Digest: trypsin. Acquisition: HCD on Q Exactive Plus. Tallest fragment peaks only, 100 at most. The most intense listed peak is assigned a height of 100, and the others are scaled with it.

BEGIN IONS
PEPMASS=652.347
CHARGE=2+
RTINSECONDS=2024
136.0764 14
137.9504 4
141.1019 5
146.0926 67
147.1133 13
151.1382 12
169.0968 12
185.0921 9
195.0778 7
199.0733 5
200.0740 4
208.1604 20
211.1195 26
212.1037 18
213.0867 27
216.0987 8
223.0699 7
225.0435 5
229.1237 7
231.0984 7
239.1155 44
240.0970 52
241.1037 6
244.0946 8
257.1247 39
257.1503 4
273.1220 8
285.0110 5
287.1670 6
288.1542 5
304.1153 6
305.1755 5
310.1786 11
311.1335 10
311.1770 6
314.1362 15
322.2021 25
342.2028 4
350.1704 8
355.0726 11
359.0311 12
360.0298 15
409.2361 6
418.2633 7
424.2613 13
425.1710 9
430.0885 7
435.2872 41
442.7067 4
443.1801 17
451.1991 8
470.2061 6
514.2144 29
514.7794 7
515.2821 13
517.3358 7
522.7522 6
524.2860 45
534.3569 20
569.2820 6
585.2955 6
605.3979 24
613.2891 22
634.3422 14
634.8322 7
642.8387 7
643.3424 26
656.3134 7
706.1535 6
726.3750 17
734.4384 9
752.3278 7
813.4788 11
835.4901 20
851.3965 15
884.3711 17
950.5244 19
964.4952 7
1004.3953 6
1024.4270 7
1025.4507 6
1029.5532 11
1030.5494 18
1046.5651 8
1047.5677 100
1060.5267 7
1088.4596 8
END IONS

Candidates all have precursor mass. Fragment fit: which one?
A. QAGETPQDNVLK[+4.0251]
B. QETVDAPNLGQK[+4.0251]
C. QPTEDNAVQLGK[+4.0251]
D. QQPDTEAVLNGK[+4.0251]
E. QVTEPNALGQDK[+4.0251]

D
Counting the matched b and y ions gives 5 for A, 2 for B, 2 for C, 12 for D and 1 for E.

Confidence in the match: near certain
Assigned peaks: 1047.5677 y10, 240.0970 b2-NH3, 524.2860 y10++, 239.1155 b2-H2O, 435.2872 y4, 257.1247 b2, 514.2144 internal PDTEA, 213.0867 internal PD, 643.3424 prec-H2O++, 322.2021 y3, 605.3979 y6, 613.2891 internal PDTEAV, 534.3569 y5, 208.1604 y2, 835.4901 y8, 950.5244 y9, 1030.5494 y10-NH3, 443.1801 internal PDTE, 314.1362 internal PDT, 851.3965 b8-H2O, 515.2821 y10-H2O++, 151.1382 y1, 1029.5532 y10-H2O, 734.4384 y7, 185.0921 internal PD-CO, 451.1991 b4-H2O, 752.3278 b7-H2O, 517.3358 y5-NH3, 418.2633 y4-NH3, 231.0984 internal TE, 409.2361 y8-H2O++, 305.1755 y3-NH3